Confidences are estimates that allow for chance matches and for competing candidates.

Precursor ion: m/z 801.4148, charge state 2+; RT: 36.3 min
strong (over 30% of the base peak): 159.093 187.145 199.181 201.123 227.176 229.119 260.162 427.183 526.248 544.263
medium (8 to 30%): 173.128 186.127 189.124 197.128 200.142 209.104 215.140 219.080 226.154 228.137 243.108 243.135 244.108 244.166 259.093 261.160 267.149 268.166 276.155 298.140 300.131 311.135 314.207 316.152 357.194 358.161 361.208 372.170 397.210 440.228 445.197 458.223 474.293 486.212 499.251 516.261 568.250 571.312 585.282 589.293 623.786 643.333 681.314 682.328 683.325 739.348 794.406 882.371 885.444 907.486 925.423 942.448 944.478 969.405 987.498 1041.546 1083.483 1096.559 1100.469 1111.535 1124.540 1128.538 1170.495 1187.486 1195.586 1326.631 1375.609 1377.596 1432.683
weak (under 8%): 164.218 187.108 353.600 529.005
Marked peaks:
260.162	y2 +LQ
361.208	y3 +T
474.293	y4 +I
229.119	b2 +VE
358.161	b3 +E
445.197	b4 +S
544.263	b5 +V
643.333	b6 +V
885.444	b8 +NQ
942.448	b9 +G
1128.538	b10 +W
243.135	y2-NH3
1041.546	y9-NH3
427.183	b4-H2O
526.248	b5-H2O
925.423	b9-NH3
201.123	a2
298.140	int ESV-H2O
300.131	int NQG
316.152	int ESV
357.194	int GWI
372.170	int QGW
486.212	int NQGW
159.093	Imm-W
First choice: VEESVVNQGWITLQ [high, 99%]
Molecular formula: C71H112N18O24; Theoretical neutral mass: 1600.8097 Da; Explained intensity: 38%; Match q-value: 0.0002; Residues the ladder does not order: V1-E2, N7-Q8, L13-Q14

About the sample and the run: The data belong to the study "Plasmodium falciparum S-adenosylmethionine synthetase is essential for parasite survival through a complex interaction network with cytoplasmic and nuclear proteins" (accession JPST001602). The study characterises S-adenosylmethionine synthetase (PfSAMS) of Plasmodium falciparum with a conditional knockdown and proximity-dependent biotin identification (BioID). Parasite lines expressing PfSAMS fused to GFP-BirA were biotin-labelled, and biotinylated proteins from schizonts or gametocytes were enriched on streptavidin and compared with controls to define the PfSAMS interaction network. Sample details: organism: Plasmodium falciparum; strain: NF54; extract: streptavidin pull-down of biotinylated proteins; method: nanoLC-MS/MS Orbitrap Exploris 480 DDA positive mode. Protease used: trypsin. Fragmentation | HCD.